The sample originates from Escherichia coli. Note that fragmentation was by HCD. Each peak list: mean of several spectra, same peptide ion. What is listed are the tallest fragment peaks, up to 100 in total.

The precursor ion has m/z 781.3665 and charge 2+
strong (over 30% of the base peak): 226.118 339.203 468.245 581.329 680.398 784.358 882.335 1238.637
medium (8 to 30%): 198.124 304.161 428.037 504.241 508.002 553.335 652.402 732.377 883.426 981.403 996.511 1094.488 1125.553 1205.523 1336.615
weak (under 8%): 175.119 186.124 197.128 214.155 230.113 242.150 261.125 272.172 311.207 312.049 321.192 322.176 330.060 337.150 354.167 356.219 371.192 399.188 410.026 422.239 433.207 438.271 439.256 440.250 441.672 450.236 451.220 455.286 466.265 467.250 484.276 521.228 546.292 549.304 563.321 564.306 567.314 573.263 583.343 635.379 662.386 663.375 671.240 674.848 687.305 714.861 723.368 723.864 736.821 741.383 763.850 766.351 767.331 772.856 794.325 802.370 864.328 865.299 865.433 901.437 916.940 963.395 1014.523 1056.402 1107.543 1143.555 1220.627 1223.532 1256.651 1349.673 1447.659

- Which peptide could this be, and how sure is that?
  1. PQLEIVPNS[+79.9663]AEER [confident]

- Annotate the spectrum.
  175.12: y1, 197.13: VP internal, 198.12: a2, 214.16: QL-CO internal, 226.12: b2, 242.15: QL internal, 304.16: y2, 311.21: a3, 321.19: b3-H2O, 322.18: b3-NH3, 339.20: b3, 356.22: LEI internal, 371.19: QLE internal, 433.21: y3, 439.26: EIVP internal, 440.25: a4, 441.67: y7²⁺, 450.24: b4-H2O, 451.22: b4-NH3, 455.29: LEIV internal, 468.25: b4, 484.28: QLEI internal, 504.24: y4, 553.34: a5, 563.32: b5-H2O, 564.31: b5-NH3, 573.26: y5-H3PO4, 581.33: b5, 652.40: a6, 662.39: b6-H2O, 663.38: b6-NH3, 671.24: y5, 680.40: b6, 687.31: y6-H3PO4, 732.38: precursor-H3PO4²⁺, 772.86: precursor-NH3²⁺, 784.36: y7-H3PO4, 864.33: y7-H2O, 882.34: y7, 883.43: y8-H3PO4, 963.40: y8-H2O, 981.40: y8, 996.51: y9-H3PO4, 1094.49: y9, 1125.55: y10-H3PO4, 1205.52: y10-H2O, 1223.53: y10, 1238.64: y11-H3PO4, 1336.62: y11, 1447.66: y12-NH3

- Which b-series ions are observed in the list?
  b2, b3, b4, b5 and b6.

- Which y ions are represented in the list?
  y1, y2, y3, y4, y5, y7, y8, y9, y10 and y11.